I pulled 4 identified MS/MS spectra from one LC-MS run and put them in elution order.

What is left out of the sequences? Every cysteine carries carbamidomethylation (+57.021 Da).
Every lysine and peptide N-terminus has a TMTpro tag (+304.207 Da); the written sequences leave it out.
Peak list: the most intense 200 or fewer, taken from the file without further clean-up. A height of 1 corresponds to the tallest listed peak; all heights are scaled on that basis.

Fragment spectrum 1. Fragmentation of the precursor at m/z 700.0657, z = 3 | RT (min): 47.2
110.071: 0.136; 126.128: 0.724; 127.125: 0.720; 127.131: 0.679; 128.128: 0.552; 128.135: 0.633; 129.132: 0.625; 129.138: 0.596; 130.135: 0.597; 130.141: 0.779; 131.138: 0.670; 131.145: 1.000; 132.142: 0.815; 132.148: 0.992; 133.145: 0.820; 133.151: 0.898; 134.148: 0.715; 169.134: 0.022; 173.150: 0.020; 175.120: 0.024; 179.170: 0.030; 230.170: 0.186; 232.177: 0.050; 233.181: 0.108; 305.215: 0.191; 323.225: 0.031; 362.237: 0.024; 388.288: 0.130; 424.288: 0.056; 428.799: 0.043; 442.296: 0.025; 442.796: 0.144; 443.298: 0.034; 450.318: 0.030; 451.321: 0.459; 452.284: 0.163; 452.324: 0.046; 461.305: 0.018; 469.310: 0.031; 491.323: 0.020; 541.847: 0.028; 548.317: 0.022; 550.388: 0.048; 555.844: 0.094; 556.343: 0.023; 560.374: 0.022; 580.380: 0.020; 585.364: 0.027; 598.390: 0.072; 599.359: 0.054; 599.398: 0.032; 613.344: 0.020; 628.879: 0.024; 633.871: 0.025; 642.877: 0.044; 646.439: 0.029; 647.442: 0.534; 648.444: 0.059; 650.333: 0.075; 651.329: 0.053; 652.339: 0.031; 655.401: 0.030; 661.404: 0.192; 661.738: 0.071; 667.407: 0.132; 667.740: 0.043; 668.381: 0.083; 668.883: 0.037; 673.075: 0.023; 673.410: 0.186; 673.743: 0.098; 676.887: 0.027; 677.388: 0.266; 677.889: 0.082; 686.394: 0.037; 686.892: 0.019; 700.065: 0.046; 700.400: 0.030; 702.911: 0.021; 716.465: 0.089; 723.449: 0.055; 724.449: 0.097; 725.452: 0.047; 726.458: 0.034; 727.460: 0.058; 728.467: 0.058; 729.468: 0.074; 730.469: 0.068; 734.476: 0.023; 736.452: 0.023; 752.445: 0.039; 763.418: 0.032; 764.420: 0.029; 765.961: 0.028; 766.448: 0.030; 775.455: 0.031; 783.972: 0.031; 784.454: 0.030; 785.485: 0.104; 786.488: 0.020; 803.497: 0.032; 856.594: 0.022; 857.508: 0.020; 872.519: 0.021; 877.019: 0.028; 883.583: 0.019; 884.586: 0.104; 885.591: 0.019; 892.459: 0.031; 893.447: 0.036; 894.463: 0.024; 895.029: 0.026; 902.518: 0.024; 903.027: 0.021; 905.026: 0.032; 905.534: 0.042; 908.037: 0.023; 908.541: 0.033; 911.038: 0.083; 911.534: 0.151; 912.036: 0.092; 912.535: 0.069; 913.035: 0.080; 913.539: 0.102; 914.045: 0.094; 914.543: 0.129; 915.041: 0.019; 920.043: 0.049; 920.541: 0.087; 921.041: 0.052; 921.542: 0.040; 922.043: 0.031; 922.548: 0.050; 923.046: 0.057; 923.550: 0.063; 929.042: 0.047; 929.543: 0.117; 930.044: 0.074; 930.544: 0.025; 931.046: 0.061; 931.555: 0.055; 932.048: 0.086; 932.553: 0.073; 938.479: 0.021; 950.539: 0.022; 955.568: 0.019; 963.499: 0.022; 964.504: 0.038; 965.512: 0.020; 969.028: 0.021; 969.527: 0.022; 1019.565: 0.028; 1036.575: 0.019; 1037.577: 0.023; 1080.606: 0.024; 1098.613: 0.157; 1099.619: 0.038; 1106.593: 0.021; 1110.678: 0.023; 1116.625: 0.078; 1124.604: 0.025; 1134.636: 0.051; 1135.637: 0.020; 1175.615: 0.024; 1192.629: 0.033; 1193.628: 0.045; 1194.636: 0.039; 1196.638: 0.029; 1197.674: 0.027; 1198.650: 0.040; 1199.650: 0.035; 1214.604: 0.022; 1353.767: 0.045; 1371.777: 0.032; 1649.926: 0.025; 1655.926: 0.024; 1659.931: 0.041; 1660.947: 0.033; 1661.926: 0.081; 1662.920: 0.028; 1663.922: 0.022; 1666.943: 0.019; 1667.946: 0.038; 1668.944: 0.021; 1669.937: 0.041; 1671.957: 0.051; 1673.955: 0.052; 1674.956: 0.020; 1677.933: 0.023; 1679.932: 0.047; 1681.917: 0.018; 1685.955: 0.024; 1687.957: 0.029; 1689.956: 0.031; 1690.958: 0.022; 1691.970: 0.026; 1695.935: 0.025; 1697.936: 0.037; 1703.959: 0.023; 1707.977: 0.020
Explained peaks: 451.321 y1; 550.388 y2; 647.442 y3; 1214.604 y8; 452.284 b1; 884.586 b2; 442.796 b2²⁺; 491.323 b3²⁺; 1110.678 b4; 555.844 b4²⁺; 599.359 b5²⁺; 642.877 b6²⁺; 716.465 y4-H3PO4; 803.497 y5-H3PO4; 1019.565 y7-H3PO4; 1116.625 y8-H3PO4; 633.871 b6-H2O²⁺; 1353.767 b7-H3PO4; 677.388 b7-H3PO4²⁺; 775.455 b9-H3PO4²⁺; 424.288 a1; 856.594 a2; 667.407 parent-H3PO4³⁺; 700.065 parent³⁺; 305.215 tag ion; 126.128 reporter ion; 127.125 reporter ion; 127.131 reporter ion; 128.128 reporter ion; 128.135 reporter ion; 129.132 reporter ion; 129.138 reporter ion; 130.135 reporter ion; 130.141 reporter ion; 131.138 reporter ion; 131.145 reporter ion; 132.142 reporter ion; 132.148 reporter ion; 133.145 reporter ion; 133.151 reporter ion; 134.148 reporter ion; 443.298 b2²⁺ iso1; 452.324 y1 iso1; 556.343 b4²⁺ iso1; 648.444 y3 iso1; 667.740 parent-H3PO4³⁺ iso1; 677.889 b7-H3PO4²⁺ iso1; 700.400 parent³⁺ iso1; 885.591 b2 iso1
Sequence: FKPESSS(ph)PVK, probability 90%; or FKPESS(ph)SPVK, probability 10%
Explained intensity: 68% | Source protein: Membrane-associated guanylate kinase, WW and PDZ domain-containing protein 3 (MAGI3, Q5TCQ9) | Residues: 1444-1453 | Measured neutral mass: 2097.175 Da

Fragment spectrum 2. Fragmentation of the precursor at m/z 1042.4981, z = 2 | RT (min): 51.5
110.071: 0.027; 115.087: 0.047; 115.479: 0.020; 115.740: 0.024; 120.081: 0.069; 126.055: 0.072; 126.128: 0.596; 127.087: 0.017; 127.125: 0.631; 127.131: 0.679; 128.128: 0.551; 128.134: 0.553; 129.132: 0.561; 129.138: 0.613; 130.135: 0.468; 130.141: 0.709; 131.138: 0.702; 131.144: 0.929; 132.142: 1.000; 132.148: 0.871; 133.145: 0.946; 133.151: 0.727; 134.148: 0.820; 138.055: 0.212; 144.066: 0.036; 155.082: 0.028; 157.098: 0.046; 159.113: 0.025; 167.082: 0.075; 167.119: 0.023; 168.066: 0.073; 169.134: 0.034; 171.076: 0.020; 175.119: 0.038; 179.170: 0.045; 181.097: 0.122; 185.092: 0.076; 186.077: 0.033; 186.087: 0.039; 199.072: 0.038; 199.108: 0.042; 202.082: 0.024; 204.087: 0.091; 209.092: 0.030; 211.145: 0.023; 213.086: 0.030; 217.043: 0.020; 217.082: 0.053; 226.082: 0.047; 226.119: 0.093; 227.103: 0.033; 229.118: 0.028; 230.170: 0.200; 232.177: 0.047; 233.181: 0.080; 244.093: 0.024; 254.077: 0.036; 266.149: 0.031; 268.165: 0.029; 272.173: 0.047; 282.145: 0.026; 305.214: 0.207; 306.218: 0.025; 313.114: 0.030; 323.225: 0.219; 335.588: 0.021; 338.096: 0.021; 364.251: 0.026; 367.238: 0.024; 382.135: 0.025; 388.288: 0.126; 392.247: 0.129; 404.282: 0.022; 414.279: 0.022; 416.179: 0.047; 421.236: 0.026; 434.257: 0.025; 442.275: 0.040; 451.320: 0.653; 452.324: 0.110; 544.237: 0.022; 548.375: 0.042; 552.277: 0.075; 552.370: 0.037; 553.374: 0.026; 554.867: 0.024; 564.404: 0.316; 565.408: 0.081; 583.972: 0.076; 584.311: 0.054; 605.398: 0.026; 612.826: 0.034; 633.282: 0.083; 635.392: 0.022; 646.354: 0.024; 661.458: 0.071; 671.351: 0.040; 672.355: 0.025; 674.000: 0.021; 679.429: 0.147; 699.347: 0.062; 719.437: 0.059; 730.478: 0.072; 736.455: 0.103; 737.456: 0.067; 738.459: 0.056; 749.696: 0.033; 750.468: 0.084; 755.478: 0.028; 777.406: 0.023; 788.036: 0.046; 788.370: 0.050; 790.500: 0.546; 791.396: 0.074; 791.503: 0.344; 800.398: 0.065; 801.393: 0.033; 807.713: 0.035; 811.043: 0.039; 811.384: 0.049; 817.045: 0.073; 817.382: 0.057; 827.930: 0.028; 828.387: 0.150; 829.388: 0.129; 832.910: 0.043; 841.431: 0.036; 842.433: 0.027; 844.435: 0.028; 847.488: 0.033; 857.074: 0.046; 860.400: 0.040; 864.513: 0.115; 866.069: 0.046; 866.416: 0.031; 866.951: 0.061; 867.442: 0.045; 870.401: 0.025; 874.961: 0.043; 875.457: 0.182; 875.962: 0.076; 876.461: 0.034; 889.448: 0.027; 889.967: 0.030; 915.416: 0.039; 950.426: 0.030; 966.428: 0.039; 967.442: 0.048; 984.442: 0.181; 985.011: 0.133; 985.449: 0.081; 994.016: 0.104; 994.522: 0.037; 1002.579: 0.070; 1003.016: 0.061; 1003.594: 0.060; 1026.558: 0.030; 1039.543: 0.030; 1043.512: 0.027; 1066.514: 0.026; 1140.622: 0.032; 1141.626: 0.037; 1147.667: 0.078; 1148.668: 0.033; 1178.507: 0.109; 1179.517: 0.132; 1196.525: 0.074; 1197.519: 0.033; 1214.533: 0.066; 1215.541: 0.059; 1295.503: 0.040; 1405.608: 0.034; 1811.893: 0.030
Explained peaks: 451.320 y1; 564.404 y2; 790.500 y4; 1002.579 y6; 392.247 b1; 552.277 b2; 699.347 b3; 828.387 b4; 915.416 b5; 984.442 b6-H3PO4; 1196.525 b8-H3PO4; 364.251 a1; 671.351 a3; 800.398 a4; 120.081 imm F; 305.214 tag ion; 126.128 reporter ion; 127.125 reporter ion; 127.131 reporter ion; 128.128 reporter ion; 128.134 reporter ion; 129.132 reporter ion; 129.138 reporter ion; 130.135 reporter ion; 130.141 reporter ion; 131.138 reporter ion; 131.144 reporter ion; 132.142 reporter ion; 132.148 reporter ion; 133.145 reporter ion; 133.151 reporter ion; 134.148 reporter ion; 306.218 tag ion iso1; 452.324 y1 iso1; 565.408 y2 iso1; 672.355 a3 iso1; 791.503 y4 iso1; 829.388 b4 iso1; 985.449 b6-H3PO4 iso1; 1197.519 b8-H3PO4 iso1
Sequence: SCFESS(ph)PDPELK, probability 95%
Explained intensity: 69% | Source protein: Serine/arginine repetitive matrix protein 2 (SRRM2, Q9UQ35) | Residues: 871-882 | Measured neutral mass: 2082.982 Da

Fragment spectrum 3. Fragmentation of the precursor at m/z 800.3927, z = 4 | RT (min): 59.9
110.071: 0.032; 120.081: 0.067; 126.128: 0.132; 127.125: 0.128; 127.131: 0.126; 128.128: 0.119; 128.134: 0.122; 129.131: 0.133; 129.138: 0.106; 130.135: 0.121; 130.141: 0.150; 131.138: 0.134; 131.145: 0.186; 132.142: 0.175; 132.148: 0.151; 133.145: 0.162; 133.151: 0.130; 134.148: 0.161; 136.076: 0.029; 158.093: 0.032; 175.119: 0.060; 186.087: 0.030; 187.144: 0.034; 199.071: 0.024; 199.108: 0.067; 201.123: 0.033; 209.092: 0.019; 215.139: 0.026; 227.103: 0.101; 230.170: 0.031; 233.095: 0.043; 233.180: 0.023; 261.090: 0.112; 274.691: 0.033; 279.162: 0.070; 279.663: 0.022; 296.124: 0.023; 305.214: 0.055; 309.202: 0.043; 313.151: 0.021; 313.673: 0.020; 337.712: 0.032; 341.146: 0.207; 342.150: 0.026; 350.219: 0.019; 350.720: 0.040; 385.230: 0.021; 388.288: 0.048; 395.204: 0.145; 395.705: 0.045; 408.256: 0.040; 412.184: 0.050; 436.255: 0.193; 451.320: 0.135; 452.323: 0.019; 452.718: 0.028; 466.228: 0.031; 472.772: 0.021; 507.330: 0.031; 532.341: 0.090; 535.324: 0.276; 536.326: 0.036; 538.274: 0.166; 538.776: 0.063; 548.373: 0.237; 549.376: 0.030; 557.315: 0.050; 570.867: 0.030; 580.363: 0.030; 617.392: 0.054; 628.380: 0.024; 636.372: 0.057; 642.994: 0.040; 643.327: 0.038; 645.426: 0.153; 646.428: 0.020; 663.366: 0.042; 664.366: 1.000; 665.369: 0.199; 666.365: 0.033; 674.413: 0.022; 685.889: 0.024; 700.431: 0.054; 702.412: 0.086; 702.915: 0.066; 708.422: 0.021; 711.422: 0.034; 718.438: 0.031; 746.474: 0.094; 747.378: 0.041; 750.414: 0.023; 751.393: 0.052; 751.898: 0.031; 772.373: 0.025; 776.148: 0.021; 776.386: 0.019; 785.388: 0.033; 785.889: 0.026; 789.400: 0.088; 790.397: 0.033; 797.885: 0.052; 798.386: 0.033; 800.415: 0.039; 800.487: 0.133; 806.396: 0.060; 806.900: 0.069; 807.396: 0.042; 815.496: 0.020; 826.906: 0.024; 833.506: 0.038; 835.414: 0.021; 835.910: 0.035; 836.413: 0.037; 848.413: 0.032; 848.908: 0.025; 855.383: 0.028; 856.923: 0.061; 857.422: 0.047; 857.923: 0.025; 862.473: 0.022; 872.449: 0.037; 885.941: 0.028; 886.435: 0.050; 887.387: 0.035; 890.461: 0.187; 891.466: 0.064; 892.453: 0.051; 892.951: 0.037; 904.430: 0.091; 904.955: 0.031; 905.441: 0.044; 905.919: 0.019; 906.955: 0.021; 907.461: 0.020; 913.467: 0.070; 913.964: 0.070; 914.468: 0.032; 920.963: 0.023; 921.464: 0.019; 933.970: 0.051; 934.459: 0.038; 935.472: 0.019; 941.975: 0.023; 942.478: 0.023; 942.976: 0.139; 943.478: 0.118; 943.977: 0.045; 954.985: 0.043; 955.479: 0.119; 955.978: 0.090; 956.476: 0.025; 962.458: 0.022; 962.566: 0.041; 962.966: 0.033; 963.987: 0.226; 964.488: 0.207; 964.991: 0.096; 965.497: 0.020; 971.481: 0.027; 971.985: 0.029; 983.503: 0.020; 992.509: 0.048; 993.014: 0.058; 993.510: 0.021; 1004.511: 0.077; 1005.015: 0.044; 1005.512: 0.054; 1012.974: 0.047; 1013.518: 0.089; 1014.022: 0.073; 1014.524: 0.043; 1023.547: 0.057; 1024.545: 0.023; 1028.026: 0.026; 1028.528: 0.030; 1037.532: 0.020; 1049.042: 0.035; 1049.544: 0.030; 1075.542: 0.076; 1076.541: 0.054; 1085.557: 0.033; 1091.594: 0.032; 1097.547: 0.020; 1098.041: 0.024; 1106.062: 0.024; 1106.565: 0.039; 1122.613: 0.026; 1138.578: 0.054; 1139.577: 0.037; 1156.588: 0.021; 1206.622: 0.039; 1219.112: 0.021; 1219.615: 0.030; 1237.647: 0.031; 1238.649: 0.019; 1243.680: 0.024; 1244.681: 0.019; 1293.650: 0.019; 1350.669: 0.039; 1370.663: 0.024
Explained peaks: 175.119 y1; 557.315 y4; 279.162 y4²⁺; 855.383 y13²⁺; 905.919 y14²⁺; 962.458 y15²⁺; 1012.974 y16²⁺; 436.255 b1; 535.324 b2; 664.366 b3; 890.461 b5; 1004.511 b6; 1075.542 b7; 1156.588 b18²⁺; 158.093 y1-NH3; 313.673 y5-H3PO4²⁺; 789.400 y6-H3PO4; 395.204 y6-H3PO4²⁺; 904.430 y7-H3PO4; 452.718 y7-H3PO4²⁺; 806.396 y13-H3PO4²⁺; 856.923 y14-H3PO4²⁺; 913.467 y15-H3PO4²⁺; 963.987 y16-H3PO4²⁺; 1013.518 y17-H3PO4²⁺; 1049.042 y18-H3PO4²⁺; 1106.062 y19-H3PO4²⁺; 1219.112 y21-H3PO4²⁺; 872.449 b5-H2O; 408.256 a1; 507.330 a2; 636.372 a3; 862.473 a5; 186.087 int NA; 187.144 int TI-CO; 199.108 int TP; 201.123 int VT; 209.092 int EP-H2O; 215.139 int TI; 227.103 int EP; 341.146 int PEN; 412.184 int PENA; 136.076 imm Y; 305.214 tag ion; 126.128 reporter ion; 127.125 reporter ion; 127.131 reporter ion; 128.128 reporter ion; 128.134 reporter ion; 129.131 reporter ion; 129.138 reporter ion; 130.135 reporter ion; 130.141 reporter ion; 131.138 reporter ion; 131.145 reporter ion; 132.142 reporter ion; 132.148 reporter ion; 133.145 reporter ion; 133.151 reporter ion; 134.148 reporter ion; 279.663 y4²⁺ iso1; 342.150 int PEN iso1; 395.705 y6-H3PO4²⁺ iso1; 536.326 b2 iso1; 665.369 b3 iso1; 790.397 y6-H3PO4 iso1; 806.900 y13-H3PO4²⁺ iso1; 807.396 y13-H3PO4²⁺ iso2; 857.422 y14-H3PO4²⁺ iso1; 857.923 y14-H3PO4²⁺ iso2; 891.466 b5 iso1; 905.441 y7-H3PO4 iso1; 913.964 y15-H3PO4²⁺ iso1; 914.468 y15-H3PO4²⁺ iso2; 962.966 y15²⁺ iso1; 964.488 y16-H3PO4²⁺ iso1; 964.991 y16-H3PO4²⁺ iso2; 965.497 y16-H3PO4²⁺ iso3; 1005.512 b6 iso1; 1014.022 y17-H3PO4²⁺ iso1; 1014.524 y17-H3PO4²⁺ iso2; 1049.544 y18-H3PO4²⁺ iso1; 1076.541 b7 iso1; 1106.565 y19-H3PO4²⁺ iso1; 1219.615 y21-H3PO4²⁺ iso1
Sequence: MVEPENAVTITPLRPEDDYS(ph)PRER, probability 99%
Explained intensity: 60% | Source protein: Protein scribble homolog (SCRIB, Q14160) | Residues: 816-839 | Measured neutral mass: 3197.542 Da

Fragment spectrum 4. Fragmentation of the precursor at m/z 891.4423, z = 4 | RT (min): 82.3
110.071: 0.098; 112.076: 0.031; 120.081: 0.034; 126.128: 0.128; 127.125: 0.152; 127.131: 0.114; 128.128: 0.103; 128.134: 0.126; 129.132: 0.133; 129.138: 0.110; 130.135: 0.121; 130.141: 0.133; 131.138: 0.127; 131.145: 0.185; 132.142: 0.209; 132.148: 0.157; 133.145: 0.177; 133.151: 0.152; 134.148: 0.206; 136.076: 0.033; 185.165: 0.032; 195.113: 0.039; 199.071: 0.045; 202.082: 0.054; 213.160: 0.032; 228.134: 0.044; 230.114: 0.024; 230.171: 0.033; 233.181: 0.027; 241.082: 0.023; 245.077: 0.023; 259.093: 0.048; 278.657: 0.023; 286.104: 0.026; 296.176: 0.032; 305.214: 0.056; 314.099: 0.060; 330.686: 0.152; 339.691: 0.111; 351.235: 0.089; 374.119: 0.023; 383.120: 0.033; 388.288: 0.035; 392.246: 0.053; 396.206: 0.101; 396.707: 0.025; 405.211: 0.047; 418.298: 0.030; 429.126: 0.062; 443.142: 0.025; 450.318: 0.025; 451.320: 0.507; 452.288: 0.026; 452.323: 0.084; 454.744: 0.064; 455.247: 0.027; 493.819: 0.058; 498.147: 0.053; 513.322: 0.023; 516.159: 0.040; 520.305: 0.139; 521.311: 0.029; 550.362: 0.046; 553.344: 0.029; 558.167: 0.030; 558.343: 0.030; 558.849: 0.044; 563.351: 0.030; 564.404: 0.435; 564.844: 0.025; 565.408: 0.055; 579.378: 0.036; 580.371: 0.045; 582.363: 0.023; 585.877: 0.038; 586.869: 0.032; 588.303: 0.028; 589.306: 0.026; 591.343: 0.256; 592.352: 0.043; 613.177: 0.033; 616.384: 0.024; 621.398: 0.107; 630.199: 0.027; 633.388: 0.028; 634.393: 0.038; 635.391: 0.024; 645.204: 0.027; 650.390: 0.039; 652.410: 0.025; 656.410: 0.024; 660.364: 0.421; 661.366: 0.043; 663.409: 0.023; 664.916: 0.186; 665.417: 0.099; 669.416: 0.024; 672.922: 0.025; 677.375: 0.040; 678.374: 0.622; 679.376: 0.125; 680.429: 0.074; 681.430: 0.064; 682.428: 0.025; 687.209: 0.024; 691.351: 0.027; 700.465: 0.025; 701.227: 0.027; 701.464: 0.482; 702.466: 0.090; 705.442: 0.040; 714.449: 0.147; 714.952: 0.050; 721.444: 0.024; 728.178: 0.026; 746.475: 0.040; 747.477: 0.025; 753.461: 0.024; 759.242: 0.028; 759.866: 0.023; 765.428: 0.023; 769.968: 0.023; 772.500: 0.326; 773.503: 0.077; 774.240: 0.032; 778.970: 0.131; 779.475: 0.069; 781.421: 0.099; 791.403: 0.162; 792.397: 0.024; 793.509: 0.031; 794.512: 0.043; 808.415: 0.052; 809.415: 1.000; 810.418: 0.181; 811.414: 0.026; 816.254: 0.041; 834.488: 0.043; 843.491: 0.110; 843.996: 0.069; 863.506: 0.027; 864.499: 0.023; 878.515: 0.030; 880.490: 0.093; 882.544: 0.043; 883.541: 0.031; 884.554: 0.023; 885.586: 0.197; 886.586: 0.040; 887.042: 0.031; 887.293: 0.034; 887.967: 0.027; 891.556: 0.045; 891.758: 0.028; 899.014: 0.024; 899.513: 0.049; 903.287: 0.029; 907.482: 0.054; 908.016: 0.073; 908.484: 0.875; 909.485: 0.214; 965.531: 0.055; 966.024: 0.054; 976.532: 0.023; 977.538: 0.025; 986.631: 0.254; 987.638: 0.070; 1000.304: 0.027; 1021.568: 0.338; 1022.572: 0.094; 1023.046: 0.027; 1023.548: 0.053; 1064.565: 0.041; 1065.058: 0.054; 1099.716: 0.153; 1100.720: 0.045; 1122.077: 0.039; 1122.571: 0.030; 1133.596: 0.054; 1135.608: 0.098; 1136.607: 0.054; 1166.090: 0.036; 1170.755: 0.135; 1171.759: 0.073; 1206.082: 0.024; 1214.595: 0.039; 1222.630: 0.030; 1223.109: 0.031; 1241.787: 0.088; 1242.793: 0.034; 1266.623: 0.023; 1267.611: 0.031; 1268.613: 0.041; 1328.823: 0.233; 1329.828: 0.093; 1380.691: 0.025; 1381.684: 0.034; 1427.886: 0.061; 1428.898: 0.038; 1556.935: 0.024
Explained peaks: 451.320 y1; 564.404 y2; 701.464 y3; 351.235 y3²⁺; 772.500 y4; 885.586 y5; 986.631 y6; 493.819 y6²⁺; 1099.716 y7; 550.362 y7²⁺; 1170.755 y8; 585.877 y8²⁺; 1241.787 y9; 621.398 y9²⁺; 1328.823 y10; 664.916 y10²⁺; 1427.886 y11; 714.449 y11²⁺; 1556.935 y12; 778.970 y12²⁺; 843.491 y13²⁺; 908.016 y14²⁺; 965.531 y15²⁺; 1023.046 y16²⁺; 392.246 b1; 520.305 b2; 591.343 b3; 678.374 b4; 809.415 b5; 908.484 b6; 1021.568 b7; 1135.608 b8; 705.442 y11-H2O²⁺; 769.968 y12-H2O²⁺; 834.488 y13-H2O²⁺; 899.014 y14-H2O²⁺; 1064.565 y17-H3PO4²⁺; 1122.077 y18-H3PO4²⁺; 660.364 b4-H2O; 791.403 b5-H2O; 563.351 a3; 781.421 a5; 880.490 a6; 185.165 int VI-CO; 202.082 int NS; 213.160 int VI; 228.134 int IN; 230.114 int SAA; 241.082 int EE-H2O; 245.077 int DE; 259.093 int EE; 374.119 int DEE; 110.071 imm H; 305.214 tag ion; 126.128 reporter ion; 127.125 reporter ion; 127.131 reporter ion; 128.128 reporter ion; 128.134 reporter ion; 129.132 reporter ion; 129.138 reporter ion; 130.135 reporter ion; 130.141 reporter ion; 131.138 reporter ion; 131.145 reporter ion; 132.142 reporter ion; 132.148 reporter ion; 133.145 reporter ion; 133.151 reporter ion; 134.148 reporter ion; 452.323 y1 iso1; 521.311 b2 iso1; 565.408 y2 iso1; 661.366 b4-H2O iso1; 665.417 y10²⁺ iso1; 679.376 b4 iso1; 702.466 y3 iso1; 714.952 y11²⁺ iso1; 773.503 y4 iso1; 779.475 y12²⁺ iso1; 810.418 b5 iso1; 811.414 b5 iso2; 843.996 y13²⁺ iso1; 886.586 y5 iso1; 899.513 y14-H2O²⁺ iso1; 909.485 b6 iso1; 966.024 y15²⁺ iso1; 987.638 y6 iso1; 1022.572 b7 iso1; 1023.548 y16²⁺ iso1; 1065.058 y17-H3PO4²⁺ iso1; 1100.720 y7 iso1; 1122.571 y18-H3PO4²⁺ iso1; 1136.607 b8 iso1; 1171.759 y8 iso1; 1242.793 y9 iso1; 1329.828 y10 iso1; 1428.898 y11 iso1
Sequence: SQASMVINSDT(ph)DDEEEVSAALTLAHLK, probability 85%; or SQASMVINS(ph)DTDDEEEVSAALTLAHLK, probability 10%
Explained intensity: 78% | Source protein: Mediator of DNA damage checkpoint protein 1 (MDC1, Q14676) | Residues: 394-420 | Measured neutral mass: 3561.740 Da
Probable second peptide in the scan: LGGTIDDCELVEGLVLTQK (3+), giving 579.378 y2; 633.388 b4; 680.429 y3; 746.475 b5; 793.509 y4; 976.532 b7

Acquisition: Sample origin: Homo sapiens. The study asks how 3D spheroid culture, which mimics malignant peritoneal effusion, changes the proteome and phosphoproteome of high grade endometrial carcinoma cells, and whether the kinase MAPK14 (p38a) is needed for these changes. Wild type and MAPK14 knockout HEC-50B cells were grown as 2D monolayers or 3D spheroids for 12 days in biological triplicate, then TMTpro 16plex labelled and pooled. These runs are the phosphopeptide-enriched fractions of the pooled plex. Recorded for this sample: strain: HEC-50B; material: cells; time: 12 days culture; extract: phosphopeptides (Fe-NTA enrichment); mixed conditions: wild type and MAPK14 knockout, 2D monolayer and 3D spheroid; fraction: 4. Digestion: trypsin. Fragment spectra were generated by HCD and measured on Orbitrap Exploris 480.